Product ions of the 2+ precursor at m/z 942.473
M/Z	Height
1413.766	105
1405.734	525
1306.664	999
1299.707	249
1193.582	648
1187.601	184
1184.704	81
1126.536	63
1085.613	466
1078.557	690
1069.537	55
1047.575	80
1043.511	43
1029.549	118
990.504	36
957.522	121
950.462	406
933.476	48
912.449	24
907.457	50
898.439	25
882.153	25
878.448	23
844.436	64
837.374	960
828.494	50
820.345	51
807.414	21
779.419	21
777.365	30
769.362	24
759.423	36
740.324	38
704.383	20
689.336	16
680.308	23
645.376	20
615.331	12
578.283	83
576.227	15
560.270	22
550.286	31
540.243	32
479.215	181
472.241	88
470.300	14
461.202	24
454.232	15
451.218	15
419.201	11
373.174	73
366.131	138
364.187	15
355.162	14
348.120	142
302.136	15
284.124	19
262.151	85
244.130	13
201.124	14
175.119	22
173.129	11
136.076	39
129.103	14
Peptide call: DSYLVLDKLPAEYDSR
ID confidence: 99%
Other candidates: none found
Mods: none | Elemental formula: C84H130N20O29 | Monoisotopic mass: 1882.9313 Da | Protein match: 26S protease regulatory subunit 6a, putative (BN1205_007470, A0A125YWY4) | Species: Toxoplasma gondii | Stretches of unproven order: D1-Y3, A11-E12, Y13-D14
Peak identities:
136.076  immonium Y
175.119  y(1)
244.130  int(DK)
262.151  y(2)
348.120  b(3)-18
364.187  int(SYL)
366.131  b(3)
451.218  a(4)
461.202  b(4)-18
470.300  int(LDKL)
479.215  b(4)
540.243  y(4)
550.286  a(5)
560.270  b(5)-18
578.283  b(5)
740.324  y(6)
820.345  y(7)-17
837.374  y(7)
933.476  p-18(2+)
950.462  y(8)
1047.575  b(9)
1078.557  y(9)
1193.582  y(10)
1306.664  y(11)
1405.734  y(12)

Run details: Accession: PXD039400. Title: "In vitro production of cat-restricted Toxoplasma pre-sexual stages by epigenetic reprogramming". The study's record names Homo sapiens and Toxoplasma gondii RH. Protein cleavage by trypsin. Analysis was carried out on Q Exactive HF.